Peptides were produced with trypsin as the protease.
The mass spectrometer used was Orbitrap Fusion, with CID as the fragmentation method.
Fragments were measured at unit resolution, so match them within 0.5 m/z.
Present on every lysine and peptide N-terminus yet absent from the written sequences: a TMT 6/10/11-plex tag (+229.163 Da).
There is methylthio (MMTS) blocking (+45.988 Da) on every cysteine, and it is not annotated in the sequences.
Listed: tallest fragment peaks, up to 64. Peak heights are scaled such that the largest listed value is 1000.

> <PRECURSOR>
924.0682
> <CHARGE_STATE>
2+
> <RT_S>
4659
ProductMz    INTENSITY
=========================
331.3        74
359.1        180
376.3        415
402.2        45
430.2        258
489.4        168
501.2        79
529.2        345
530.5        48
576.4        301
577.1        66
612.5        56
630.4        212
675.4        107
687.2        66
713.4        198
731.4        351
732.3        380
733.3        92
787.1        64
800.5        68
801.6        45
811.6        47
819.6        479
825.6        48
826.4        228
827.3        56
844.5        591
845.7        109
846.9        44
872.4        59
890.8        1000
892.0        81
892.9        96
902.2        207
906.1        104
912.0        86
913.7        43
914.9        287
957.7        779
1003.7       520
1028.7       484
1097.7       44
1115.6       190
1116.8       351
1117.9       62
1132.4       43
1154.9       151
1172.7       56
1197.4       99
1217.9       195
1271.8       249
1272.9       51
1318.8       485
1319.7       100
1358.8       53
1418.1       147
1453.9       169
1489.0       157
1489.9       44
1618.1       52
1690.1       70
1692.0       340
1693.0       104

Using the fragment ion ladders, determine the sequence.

Given a precursor m/z of 924.0682 and a charge of 2+, the neutral mass equals 1846.122 Da.

Start at 19.018 (water plus a proton) and follow the y series from the C-terminus:
y1 376.3: +357.3 = K(+229.16)
y2 489.4: +113.1 = L/I
y3 576.4: +87.0 = S
y4 675.4: +99.0 = V
y5 732.3: +56.9 = G
y6 819.6: +87.3 = S
y7 890.8: +71.2 = A
y8 1003.7: +112.9 = L/I
y9 1116.8: +113.1 = L/I
y10 1217.9: +101.1 = T
y11 1318.8: +100.9 = T
y12 1418.1: +99.3 = V
y13 1489.0: +70.9 = A
From the end of the y ladder to the whole peptide (MH+): 358.1 = E with the terminal +229.16

b series, read from the N-terminus, beginning at a proton (1.007):
b1 359.1: +358.1 = E with the terminal +229.16
b2 430.2: +71.1 = A
b3 529.2: +99.0 = V
b4 630.4: +101.2 = T
b5 731.4: +101.0 = T
b6 844.5: +113.1 = L/I
b7 957.7: +113.2 = L/I
b8 1028.7: +71.0 = A
b9 1115.6: +86.9 = S
b10 1172.7: +57.1 = G
b11 1271.8: +99.1 = V
b12 1358.8: +87.0 = S
Gap from the last b ion to MH+ - H2O: 470.3 = a gap that may be K(+229.16) + L/I (this step gives no order)

The peptide EAVTTLIASGVSIK is the match, with a theoretical mass of 1846.118 Da. The masses do not tell L from I, so that choice is not read from the ladders.

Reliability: 99%
Fragment annotation: 376.3 -> y1 | 489.4 -> y2 | 576.4 -> y3 | 675.4 -> y4 | 732.3 -> y5 | 819.6 -> y6 | 890.8 -> y7 | 1003.7 -> y8 | 1116.8 -> y9 | 1217.9 -> y10 | 1318.8 -> y11 | 1418.1 -> y12 | 1489.0 -> y13 | 359.1 -> b1 | 430.2 -> b2 | 529.2 -> b3 | 630.4 -> b4 | 731.4 -> b5 | 844.5 -> b6 | 957.7 -> b7 | 1028.7 -> b8 | 1115.6 -> b9 | 1172.7 -> b10 | 1271.8 -> b11 | 1358.8 -> b12 | 872.4 -> y7-H2O | 612.5 -> b4-H2O | 713.4 -> b5-H2O | 826.4 -> b6-H2O | 1097.7 -> b9-H2O | 1453.9 -> b13-H2O | 331.3 -> a1 | 402.2 -> a2 | 501.2 -> a3 | 914.9 -> p-H2O++ | 733.3 -> y5 iso1 | 827.3 -> b6-H2O iso1 | 845.7 -> b6 iso1 | 892.0 -> y7 iso1 | 1117.9 -> y9 iso1 | 1272.9 -> b11 iso1 | 1319.7 -> y11 iso1 | 1489.9 -> y13 iso1